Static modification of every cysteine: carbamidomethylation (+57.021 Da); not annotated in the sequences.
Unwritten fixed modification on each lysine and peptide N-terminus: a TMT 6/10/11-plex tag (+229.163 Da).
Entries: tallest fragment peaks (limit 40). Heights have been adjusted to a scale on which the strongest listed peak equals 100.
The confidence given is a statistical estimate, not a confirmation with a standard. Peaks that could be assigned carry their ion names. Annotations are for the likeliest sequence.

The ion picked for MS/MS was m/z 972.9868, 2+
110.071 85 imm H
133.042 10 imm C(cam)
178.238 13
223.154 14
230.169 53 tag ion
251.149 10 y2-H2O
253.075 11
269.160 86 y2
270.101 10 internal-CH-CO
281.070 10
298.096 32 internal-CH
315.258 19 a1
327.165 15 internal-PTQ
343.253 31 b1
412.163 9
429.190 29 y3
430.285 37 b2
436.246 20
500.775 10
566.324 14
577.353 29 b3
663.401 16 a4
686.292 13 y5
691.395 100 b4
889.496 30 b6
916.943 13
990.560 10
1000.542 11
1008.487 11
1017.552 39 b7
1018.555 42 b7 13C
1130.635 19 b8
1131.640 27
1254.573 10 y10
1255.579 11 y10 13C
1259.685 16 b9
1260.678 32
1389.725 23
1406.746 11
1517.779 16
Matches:
- LSFNPTQLEEQCHI - 99%
Mods: only the fixed ones
Molecular formula: C82[13C]4H134N21[15N]O27S
Mass error: -1.2 ppm
Matched intensity: 75%
Bond coverage: 10 of 13
Protein's organism: Bos taurus
Order not fixed by the main ion series: P5-T6, E10-Q11, H13-I14

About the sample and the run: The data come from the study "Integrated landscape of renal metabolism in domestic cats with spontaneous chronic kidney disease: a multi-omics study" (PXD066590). The origin of the sample is Felis catus. Sample conditions: material: kidney cortex. Proteins were proteolysed with trypsin. The measurements were made on Orbitrap Fusion Lumos.